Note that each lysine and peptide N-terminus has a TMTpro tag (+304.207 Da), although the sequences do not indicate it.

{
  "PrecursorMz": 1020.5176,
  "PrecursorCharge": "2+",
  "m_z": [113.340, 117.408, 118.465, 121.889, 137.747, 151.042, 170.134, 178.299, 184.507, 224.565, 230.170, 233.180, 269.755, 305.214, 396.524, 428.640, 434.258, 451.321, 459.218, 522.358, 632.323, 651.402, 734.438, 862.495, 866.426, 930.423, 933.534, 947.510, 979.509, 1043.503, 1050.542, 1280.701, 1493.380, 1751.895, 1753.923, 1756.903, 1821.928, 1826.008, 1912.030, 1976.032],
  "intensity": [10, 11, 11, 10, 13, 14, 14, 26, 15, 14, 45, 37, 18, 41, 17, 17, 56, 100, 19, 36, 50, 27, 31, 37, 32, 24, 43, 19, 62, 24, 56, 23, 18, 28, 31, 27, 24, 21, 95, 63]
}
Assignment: EM[Oxidation]DSFLAQM[Oxidation]EAK
How sure: 99%
Formula: C75[13C]14H144N16[15N]4O29S2
Backbone bonds with an ion: 6 of 11
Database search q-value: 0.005
Protein's organism: Mus musculus
Measured neutral mass: 2039.021 Da
Order taken from the database: M2-F5, A7-M9
Peak assignments: whole tag 305.214 | b1 434.258 | y1 451.321 | y2 522.358 | b3-CH4SO 632.323 | y3 651.402 | y4-CH4SO 734.438 | y5-CH4SO 862.495 | b5-CH4SO 866.426 | b5 930.423 | y6-CH4SO 933.534 | b6-CH4SO 979.509 | b6 1043.503 | b7-CH4SO 1050.542

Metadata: Sample origin: Mus musculus. Sample details: strain: C57BL/6J; genotype: wild type; mixed in run: ages 6, 15, 24 and 30 months. Proteolysis: trypsin. Spectra from Orbitrap Fusion Lumos.